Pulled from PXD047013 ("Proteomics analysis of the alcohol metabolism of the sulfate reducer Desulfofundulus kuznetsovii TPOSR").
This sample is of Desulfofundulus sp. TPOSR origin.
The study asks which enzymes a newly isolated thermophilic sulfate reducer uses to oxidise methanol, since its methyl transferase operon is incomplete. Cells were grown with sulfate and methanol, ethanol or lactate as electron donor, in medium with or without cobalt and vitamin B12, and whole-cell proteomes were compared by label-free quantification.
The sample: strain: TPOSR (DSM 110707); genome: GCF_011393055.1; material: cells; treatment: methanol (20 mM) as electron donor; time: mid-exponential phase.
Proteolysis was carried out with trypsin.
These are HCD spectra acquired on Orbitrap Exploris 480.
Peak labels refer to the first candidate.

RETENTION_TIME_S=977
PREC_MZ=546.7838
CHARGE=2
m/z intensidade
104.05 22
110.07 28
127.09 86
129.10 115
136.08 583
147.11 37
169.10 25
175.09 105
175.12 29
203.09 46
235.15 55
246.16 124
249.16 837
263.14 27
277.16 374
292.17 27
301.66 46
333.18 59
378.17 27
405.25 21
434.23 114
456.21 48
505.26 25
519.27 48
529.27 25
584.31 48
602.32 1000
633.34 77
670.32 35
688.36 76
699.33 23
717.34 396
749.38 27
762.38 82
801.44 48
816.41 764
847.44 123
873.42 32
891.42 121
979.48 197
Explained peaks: 147.11 [y1], 333.18 [y3], 434.23 [y4], 505.26 [y5], 602.32 [y6], 301.66 [y6^2+], 717.34 [y7], 816.41 [y8], 979.48 [y9], 277.16 [b2], 129.10 [y1-H2O], 584.31 [y6-H2O], 699.33 [y7-H2O], 249.16 [a2], 169.10 [PA internal], 235.15 [YV-CO internal], 263.14 [YV internal], 378.17 [YVD internal], 456.21 [PATGE internal], 136.08 [immonium Y]
Peptide candidates:
* LYVDPATGEK (confidence 99%)
Monoisotopic mass: 1091.5499 Da
Precursor mass error: +2.9 ppm
Matched intensity: 80%
From protein: NADH-quinone oxidoreductase subunit F (SAMN02745219_03254, A0A1M6LVU7)
Position in protein: 146-155
Specificity: one end was not made by the enzyme
Order taken from the database: G8-E9